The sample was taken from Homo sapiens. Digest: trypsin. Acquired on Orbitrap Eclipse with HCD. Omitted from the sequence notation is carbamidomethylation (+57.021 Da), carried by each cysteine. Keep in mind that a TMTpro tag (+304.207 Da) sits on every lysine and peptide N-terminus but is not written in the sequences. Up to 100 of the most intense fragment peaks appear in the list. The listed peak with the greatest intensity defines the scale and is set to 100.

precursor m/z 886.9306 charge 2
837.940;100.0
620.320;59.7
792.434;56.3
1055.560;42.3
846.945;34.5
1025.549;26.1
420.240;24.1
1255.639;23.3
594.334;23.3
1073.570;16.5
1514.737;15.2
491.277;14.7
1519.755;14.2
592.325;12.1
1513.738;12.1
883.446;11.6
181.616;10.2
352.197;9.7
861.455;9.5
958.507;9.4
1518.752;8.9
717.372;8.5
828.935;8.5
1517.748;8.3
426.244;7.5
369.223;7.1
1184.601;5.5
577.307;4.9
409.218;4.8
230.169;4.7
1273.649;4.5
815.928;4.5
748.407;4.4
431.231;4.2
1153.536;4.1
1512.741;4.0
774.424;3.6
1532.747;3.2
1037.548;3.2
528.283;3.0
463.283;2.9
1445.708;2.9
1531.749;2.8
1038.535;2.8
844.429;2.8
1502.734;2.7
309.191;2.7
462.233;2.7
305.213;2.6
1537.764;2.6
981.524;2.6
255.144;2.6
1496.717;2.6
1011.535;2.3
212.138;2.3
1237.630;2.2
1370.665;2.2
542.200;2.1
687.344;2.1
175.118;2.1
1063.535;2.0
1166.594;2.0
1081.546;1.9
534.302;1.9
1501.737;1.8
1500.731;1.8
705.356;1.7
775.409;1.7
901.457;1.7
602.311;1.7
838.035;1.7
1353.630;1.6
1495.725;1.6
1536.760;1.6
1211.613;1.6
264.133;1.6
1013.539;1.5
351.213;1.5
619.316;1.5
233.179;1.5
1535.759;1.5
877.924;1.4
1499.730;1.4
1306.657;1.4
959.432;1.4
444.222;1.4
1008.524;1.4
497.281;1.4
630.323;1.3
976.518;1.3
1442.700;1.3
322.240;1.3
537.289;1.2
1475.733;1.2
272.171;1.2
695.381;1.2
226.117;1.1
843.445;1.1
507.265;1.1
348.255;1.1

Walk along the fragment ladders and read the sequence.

Charge 2+ and m/z 886.9306 put the neutral mass of the precursor at 1771.847 Da.

Stepping through the y ions from the C-terminus, beginning from water plus a proton (19.018):
y1 175.118: +156.100 = R
y2 272.171: +97.053 = P
y3 369.223: +97.052 = P
y4 426.244: +57.021 = G
y5 497.281: +71.037 = A
y6 594.334: +97.053 = P
y7 695.381: +101.047 = T
y8 792.434: +97.053 = P
y9 959.432: +166.998 = S(+79.97)
y11 1153.536: +194.104 = a gap consistent with P + P
Last y -> MH+ (whole peptide): 619.32 = a gap, perhaps E + W, after taking off the terminal +304.21

b series (read from the N-terminus; start 1.007, a proton):
b1 420.240: +419.233 = D with the terminal +304.21
b2 491.277: +71.037 = A
b3 620.320: +129.043 = E
b4 717.372: +97.052 = P

Between the cleavages of b 717.372 and y 959.432, by the precursor mass: 97.06 = P

The peptide comes out as DAEPPS[+79.9663]PTPAGPPR, calculated mass 1771.847 Da.

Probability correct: 99%
Matched peaks:
175.118,y1
272.171,y2
369.223,y3
426.244,y4
497.281,y5
594.334,y6
695.381,y7
792.434,y8
959.432,y9
1153.536,y11
420.240,b1
491.277,b2
620.320,b3
717.372,b4
255.144,y2-NH3
351.213,y3-H2O
352.197,y3-NH3
409.218,y4-NH3
577.307,y6-NH3
774.424,y8-H2O
775.409,y8-NH3
861.455,y9-H3PO4
431.231,y9-H3PO4^2
958.507,y10-H3PO4
1055.560,y11-H3PO4
528.283,y11-H3PO4^2
1184.601,y12-H3PO4
1255.639,y13-H3PO4
602.311,b3-H2O
883.446,b6-H3PO4
1081.546,b8-H3PO4
1306.657,b11-H3PO4
463.283,a2
592.325,a3
837.940,prec-H3PO4^2
877.924,prec-H2O^2
226.117,int(PAG)
305.213,intact tag